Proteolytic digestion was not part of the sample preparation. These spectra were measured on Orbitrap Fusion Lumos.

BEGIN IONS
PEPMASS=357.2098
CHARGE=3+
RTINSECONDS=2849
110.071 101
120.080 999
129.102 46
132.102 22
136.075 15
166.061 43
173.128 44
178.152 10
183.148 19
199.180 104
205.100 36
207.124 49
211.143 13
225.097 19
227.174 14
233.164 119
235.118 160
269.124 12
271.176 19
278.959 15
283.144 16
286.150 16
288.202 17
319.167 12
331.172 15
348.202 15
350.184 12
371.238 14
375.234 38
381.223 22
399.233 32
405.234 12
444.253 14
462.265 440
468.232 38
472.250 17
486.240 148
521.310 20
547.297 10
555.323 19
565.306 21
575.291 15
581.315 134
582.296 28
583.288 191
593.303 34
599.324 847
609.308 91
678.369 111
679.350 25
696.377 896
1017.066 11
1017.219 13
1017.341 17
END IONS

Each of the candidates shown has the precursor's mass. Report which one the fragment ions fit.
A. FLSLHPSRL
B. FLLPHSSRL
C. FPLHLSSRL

Select B (FLLPHSSRL).

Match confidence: 99%
Fragment annotation:
132.102 y1
288.202 y2
375.234 y3
462.265 y4
599.324 y5
696.377 y6
405.234 y7(2+)
271.176 y2-NH3
444.253 y4-H2O
581.315 y5-H2O
582.296 y5-NH3
678.369 y6-H2O
679.350 y6-NH3
233.164 a2
183.148 internal-LP-CO
199.180 internal-LL-CO
207.124 internal-PH-CO
211.143 internal-LP
225.097 internal-HS
227.174 internal-LL
235.118 internal-PH
331.172 internal-SSR
348.202 internal-LPH
468.232 internal-HSSR
110.071 imm(H)
120.080 imm(F)